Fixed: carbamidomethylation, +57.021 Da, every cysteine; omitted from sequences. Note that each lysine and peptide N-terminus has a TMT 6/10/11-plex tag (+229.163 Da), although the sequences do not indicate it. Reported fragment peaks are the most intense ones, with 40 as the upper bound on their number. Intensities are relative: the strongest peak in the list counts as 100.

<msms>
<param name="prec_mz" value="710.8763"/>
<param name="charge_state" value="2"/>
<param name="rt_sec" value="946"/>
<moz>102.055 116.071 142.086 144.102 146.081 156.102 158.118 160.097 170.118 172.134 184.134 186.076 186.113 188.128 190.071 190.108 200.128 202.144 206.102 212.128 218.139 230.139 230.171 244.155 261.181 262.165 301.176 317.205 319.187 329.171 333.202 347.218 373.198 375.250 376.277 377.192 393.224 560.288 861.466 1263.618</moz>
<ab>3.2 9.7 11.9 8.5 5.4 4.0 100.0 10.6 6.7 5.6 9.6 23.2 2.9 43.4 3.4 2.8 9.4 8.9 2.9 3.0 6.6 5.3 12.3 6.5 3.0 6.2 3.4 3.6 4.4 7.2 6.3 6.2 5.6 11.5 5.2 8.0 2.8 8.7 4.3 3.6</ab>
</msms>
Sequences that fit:
  SQDGNNAEK | 90%
Elemental formula: C52[13C]8H99N15[15N]2O22; Monoisotopic mass: 1419.7360 Da; Mass error: +1.5 ppm; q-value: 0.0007; Protein match: SH3 and cysteine-rich domain-containing protein 3 (Stac3, Q8BZ71); Protein's organism: Mus musculus; Measured neutral mass: 1419.738 Da; Stretches of unproven order: Q2-D3, G4-E8
Peak labels: {"imm E": 102.055, "tag ion": 230.171, "b1": 317.205, "y1": 376.277, "b3": 560.288, "y6": 861.466}

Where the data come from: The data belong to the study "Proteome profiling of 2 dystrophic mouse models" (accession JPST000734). The sample derives from Mus musculus. Recorded for this sample: strain: C57BL/6 background; material: tibialis anterior muscle; health: mixed: healthy and Duchenne muscular dystrophy models; multiplexed genotypes: wild type, mdx, mdx52 (3 mice each); fraction: IEF fraction 39. Digestion protease: trypsin. Peptides were fragmented with HCD and the spectra were recorded on Q Exactive.